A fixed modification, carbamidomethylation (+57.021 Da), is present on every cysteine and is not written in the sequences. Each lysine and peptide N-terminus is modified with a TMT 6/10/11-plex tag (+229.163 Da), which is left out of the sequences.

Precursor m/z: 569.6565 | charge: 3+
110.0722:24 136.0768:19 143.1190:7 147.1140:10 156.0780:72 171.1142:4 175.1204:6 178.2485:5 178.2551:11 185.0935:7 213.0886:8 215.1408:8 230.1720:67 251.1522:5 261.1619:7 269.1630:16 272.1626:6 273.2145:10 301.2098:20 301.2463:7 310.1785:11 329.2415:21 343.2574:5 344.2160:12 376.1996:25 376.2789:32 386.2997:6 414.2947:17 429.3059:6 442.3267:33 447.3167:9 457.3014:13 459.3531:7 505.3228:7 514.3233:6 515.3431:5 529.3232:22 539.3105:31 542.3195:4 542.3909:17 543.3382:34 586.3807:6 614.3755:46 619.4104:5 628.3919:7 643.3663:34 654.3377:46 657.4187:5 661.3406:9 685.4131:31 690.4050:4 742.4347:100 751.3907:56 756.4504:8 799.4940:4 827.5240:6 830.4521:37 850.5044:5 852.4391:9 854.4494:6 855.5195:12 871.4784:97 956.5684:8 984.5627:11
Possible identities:
- AIEAAGITPDM[Dioxidation]K (0.90)
Mods: dioxidation on M11
Chemical formula: C68[13C]8H129N15[15N]2O24S
Error: +8.8 ppm
Explained intensity: 51%
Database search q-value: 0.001
Taxon: Desulfitobacterium hafniense
Neutral mass: 1705.948 Da
Fragment matches:
  143.1190 GI-28 internal
  171.1142 GI internal
  185.0935 PD-28 internal
  213.0886 PD internal
  215.1408 IT internal
  230.1720 tag ion
  272.1626 GIT internal
  273.2145 a1
  301.2098 b1
  376.1996 y4^2+
  376.2789 y1
  386.2997 a2
  414.2947 b2
  515.3431 a3
  539.3105 y2
  543.3382 b3
  586.3807 a4
  614.3755 b4
  654.3377 y3
  657.4187 a5
  685.4131 b5
  742.4347 b6
  751.3907 y4
  827.5240 a7
  852.4391 y5
  855.5195 b7
  956.5684 b8

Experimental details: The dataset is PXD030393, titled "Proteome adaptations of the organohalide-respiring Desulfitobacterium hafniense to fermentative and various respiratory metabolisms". The sample was prepared from Desulfitobacterium hafniense DCB-2. Conditions of this sample: strain: DCB-2; material: cells; extract: OFF-Gel peptide fraction; fraction: 01. Digestion: trypsin. These are HCD spectra acquired on Orbitrap Fusion Lumos.